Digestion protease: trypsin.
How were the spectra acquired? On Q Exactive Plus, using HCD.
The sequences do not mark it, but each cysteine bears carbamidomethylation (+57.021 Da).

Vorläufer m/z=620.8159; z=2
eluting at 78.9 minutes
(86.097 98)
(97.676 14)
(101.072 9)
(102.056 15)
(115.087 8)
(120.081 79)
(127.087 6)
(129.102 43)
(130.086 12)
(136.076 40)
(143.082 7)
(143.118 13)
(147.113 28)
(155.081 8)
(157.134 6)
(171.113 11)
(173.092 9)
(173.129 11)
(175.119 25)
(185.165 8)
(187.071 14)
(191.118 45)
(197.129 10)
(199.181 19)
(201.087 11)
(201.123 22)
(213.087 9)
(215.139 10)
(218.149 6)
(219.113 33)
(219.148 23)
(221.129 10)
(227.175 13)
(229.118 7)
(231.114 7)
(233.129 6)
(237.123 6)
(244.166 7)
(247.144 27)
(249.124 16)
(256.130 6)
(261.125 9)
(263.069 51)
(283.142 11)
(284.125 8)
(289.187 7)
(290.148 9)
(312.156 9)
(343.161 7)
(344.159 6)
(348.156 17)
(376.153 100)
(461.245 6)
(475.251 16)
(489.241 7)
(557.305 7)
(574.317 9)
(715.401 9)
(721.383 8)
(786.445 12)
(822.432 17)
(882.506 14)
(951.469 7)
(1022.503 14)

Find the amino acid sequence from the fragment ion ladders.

Precursor neutral mass is 1239.617 Da (m/z 620.8159, charge state 2+).

y ladder as read from the C-terminus, with water plus a proton (19.018) as the base:
y1 147.113: +128.095 = K
y2 218.149: +71.036 = A
y3 289.187: +71.038 = A
y? 475.251: +186.064 = maybe W, or A + D, or E + G; order not shown
y? 574.317: +99.066 = V
y? 721.383: +147.066 = F
y? 822.432: +101.049 = T
y? 951.469: +129.037 = E
y? 1022.503: +71.034 = A
Interval from the last y ion to the full peptide (MH+): 218.12 = maybe A + F; order not shown

b ladder, starting at 1.007 for a proton, read from the N-terminus:
b2 219.113: +218.106 = maybe A + F; order not shown
b3 290.148: +71.035 = A

What the steps support is [218.106]AETFV[186.064]AAK; they leave the rest open.

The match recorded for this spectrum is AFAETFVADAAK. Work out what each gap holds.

The gap of 218.106 is AF, calculated 218.106.
The gap of 186.064 is AD, calculated 186.064.
The peptide's calculated mass is 1239.614 Da.

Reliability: 99%
Peak identities: immonium F = 120.081 | a2 = 191.118 | y1-H2O = 129.102 | b2 = 219.113 | y1 = 147.113 | y2-NH3 = 201.123 | y8 = 822.432 | int. FAE = 348.156 | y5 = 475.251 | immonium E = 102.056 | y10 = 1022.503 | y1-NH3 = 130.086 | y6 = 574.317 | b3 = 290.148 | y7 = 721.383 | y3 = 289.187 | y9 = 951.469 | y2 = 218.149